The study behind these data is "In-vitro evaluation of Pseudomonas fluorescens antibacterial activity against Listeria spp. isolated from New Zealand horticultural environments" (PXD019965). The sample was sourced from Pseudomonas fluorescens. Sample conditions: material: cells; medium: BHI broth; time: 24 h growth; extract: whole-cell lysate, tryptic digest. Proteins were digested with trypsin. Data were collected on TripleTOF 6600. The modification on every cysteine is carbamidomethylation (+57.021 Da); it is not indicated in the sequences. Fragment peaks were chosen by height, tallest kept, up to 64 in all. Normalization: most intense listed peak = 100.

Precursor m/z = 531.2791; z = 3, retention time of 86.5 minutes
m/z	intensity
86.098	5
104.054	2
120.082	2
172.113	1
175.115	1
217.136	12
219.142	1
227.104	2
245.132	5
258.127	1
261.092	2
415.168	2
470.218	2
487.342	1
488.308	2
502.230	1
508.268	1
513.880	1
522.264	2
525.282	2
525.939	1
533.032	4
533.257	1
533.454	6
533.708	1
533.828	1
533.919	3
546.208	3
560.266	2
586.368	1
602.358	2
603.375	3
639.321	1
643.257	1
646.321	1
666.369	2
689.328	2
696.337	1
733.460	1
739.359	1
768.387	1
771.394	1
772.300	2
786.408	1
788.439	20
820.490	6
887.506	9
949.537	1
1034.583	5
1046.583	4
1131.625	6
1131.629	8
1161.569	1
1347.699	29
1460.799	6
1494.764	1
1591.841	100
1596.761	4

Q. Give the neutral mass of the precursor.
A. 1590.815 Da, obtained as 3 × (m/z − 1.00728).

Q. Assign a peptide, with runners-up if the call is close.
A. MLSEPFVWDALKR (0.99)

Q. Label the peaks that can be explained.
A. 487.342: y4, 602.358: y5, 788.439: y6, 887.506: y7, 1034.583: y8, 1131.629: y9, 1347.699: y11, 1460.799: y12, 245.132: b2, 217.136: a2, 525.282: precursor-H2O^3, 86.098: imm. L/I, 104.054: imm. M, 120.082: imm. F

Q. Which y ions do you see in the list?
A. y4, y5, y6, y7, y8, y9, y11 and y12.

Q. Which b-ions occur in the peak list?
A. b2.

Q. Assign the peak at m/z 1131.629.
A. m/z 1131.629 is due to y9, that is, the last 9 residues (PFVWDALKR), charge 1+.